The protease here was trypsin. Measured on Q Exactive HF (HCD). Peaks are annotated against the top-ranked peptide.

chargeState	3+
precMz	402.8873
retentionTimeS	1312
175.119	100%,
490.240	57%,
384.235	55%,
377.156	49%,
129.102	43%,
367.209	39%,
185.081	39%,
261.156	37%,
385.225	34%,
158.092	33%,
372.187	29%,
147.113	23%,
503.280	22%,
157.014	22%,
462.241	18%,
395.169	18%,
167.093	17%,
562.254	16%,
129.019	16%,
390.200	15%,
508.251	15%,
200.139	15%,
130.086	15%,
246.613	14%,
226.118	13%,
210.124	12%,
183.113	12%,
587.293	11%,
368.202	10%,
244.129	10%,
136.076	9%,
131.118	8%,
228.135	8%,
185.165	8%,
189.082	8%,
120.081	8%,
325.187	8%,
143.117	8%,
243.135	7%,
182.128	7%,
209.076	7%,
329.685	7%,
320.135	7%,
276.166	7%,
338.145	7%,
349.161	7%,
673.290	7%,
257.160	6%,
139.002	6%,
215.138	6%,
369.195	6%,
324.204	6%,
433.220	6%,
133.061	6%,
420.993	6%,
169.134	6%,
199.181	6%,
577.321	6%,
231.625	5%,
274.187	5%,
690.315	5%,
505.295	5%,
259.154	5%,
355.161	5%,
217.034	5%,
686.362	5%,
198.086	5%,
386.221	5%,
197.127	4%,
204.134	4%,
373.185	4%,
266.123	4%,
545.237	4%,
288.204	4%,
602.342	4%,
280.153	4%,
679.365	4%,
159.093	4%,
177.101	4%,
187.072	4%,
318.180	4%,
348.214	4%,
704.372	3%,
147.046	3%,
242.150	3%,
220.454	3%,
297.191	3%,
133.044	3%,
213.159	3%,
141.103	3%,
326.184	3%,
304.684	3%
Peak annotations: y1 (147.113), y2 (261.156), y3 (390.200), y4 (503.280), y5 (602.342), b3 (395.169), b3²⁺ (198.086), b4 (508.251), b6 (704.372), y1-H2O (129.102), y1-NH3 (130.086), y2-NH3 (244.129), y3-H2O (372.187), b3-H2O (377.156), b3-H2O²⁺ (189.082), b4-H2O (490.240), b5-H2O (587.293), b6-H2O (686.362)
Possible peptides:
1. EAH(cam)LPVIENK [long shot, 35%]
2. (cam)-EAHLPVIENK [long shot, 35%]
3. E(cam)AHLPVIENK [long shot, 20%]
Precursor neutral mass: 1205.640 Da